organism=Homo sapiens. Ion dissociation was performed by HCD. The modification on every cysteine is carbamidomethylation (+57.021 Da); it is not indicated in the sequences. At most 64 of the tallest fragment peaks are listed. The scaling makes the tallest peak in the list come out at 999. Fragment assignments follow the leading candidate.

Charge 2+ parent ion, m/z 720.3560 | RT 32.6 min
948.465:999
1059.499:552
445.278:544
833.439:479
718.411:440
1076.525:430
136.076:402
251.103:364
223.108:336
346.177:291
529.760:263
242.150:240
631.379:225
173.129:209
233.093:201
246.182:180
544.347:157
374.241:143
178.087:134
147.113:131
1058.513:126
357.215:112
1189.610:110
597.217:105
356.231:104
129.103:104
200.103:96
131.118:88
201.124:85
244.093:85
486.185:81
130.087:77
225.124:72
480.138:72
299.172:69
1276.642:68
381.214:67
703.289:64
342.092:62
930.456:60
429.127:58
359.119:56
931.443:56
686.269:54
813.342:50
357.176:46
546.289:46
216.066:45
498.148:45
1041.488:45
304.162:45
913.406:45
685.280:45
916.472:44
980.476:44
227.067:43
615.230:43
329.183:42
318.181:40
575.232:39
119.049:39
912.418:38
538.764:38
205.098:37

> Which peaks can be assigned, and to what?
147.11 = y1, 246.18 = y2, 374.24 = y3, 445.28 = y4, 544.35 = y5, 631.38 = y6, 718.41 = y7, 833.44 = y8, 948.47 = y9, 1076.53 = y10, 538.76 = y10(2+), 1189.61 = y11, 1276.64 = y12, 251.10 = b2, 129.10 = y1-H2O, 130.09 = y1-NH3, 356.23 = y3-H2O, 357.22 = y3-NH3, 930.46 = y9-H2O, 931.44 = y9-NH3, 1058.51 = y10-H2O, 1059.50 = y10-NH3, 529.76 = y10-H2O(2+), 233.09 = b2-H2O, 346.18 = b3-H2O, 223.11 = a2, 173.13 = internal SI-CO, 200.10 = internal AQ, 201.12 = internal SI, 242.15 = internal IQ, 244.09 = internal QD, 299.17 = internal VAQ, 329.18 = internal SIQ, 357.18 = internal IQD, 359.12 = internal QDD, 136.08 = immonium Y

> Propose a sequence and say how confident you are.
#1 YSIQDDSSVAQVK	0.99